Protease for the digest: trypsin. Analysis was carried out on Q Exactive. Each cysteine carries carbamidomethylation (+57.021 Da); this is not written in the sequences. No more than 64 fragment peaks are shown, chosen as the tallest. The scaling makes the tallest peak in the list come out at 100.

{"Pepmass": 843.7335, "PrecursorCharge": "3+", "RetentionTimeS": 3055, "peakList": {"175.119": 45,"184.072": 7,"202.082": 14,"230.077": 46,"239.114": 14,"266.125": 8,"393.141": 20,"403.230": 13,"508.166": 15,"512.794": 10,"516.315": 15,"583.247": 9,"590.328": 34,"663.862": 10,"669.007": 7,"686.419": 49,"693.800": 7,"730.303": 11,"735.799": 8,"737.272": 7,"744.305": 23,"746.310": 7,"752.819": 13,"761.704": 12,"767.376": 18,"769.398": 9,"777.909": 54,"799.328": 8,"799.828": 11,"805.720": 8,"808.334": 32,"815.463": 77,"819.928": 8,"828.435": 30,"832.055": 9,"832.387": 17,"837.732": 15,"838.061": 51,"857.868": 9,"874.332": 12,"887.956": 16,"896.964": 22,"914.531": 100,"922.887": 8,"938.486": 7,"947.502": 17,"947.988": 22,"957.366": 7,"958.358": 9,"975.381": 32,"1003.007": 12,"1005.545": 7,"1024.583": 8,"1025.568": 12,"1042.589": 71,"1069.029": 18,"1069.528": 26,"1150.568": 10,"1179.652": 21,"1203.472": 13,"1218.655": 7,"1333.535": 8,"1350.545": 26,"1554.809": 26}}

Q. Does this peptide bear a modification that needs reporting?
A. No, none to report.

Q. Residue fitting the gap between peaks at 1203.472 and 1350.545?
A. The two peaks differ by 147.073; this matches phenylalanine (F), residue mass 147.068.

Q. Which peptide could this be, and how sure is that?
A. NDYDQTHTPMFHQVEGLIIDR [very strong]

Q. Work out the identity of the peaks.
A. 175.119 = y1, 202.082 = a2, 230.077 = b2, 239.114 = int TH, 266.125 = int HQ, 393.141 = b3, 403.230 = y3, 508.166 = b4, 512.794 = y9-H2O 2+, 516.315 = y4, 590.328 = y10 2+, 663.862 = y11 2+, 686.419 = y6, 737.272 = b6, 744.305 = b12 2+, 767.376 = y19 3+, 769.398 = y13-NH3 2+, 777.909 = y13 2+, 799.328 = b13-H2O 2+, 799.828 = b13-NH3 2+, 805.720 = y20 3+, 808.334 = b13 2+, 815.463 = y7, 819.928 = y14-NH3 2+, 828.435 = y14 2+, 837.732 = parent-H2O 3+, 838.061 = parent-NH3 3+, 857.868 = b14 2+, 874.332 = b7, 887.956 = y15-H2O 2+, 896.964 = y15 2+, 914.531 = y8, 938.486 = y16-H2O 2+, 957.366 = b8-H2O, 958.358 = b8-NH3, 975.381 = b8, 1003.007 = y17-NH3 2+, 1024.583 = y9-H2O, 1025.568 = y9-NH3, 1042.589 = y9, 1069.029 = y18 2+, 1069.528 = y18 2+ isotope, 1150.568 = y19 2+, 1179.652 = y10, 1203.472 = b10, 1350.545 = b11, 1554.809 = y13